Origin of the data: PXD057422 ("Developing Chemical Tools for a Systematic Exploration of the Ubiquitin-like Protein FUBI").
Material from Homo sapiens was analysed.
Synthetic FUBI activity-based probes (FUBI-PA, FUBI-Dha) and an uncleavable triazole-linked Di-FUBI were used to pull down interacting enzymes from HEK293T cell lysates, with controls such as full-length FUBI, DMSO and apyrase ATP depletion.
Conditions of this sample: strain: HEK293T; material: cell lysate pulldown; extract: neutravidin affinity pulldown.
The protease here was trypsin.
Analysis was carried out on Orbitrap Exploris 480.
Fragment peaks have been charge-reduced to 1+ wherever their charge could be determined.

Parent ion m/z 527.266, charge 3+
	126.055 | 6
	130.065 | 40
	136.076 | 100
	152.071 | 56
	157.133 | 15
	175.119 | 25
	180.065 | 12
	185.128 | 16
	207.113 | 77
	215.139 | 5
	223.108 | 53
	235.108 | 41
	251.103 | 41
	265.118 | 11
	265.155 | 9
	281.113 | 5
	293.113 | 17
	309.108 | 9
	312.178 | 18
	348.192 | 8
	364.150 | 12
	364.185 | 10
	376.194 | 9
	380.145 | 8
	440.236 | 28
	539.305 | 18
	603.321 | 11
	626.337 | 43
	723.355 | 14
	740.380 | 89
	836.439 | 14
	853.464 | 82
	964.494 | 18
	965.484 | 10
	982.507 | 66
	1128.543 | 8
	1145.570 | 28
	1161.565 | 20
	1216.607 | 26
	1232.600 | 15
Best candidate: unknown
Observed mass: 1578.776 Da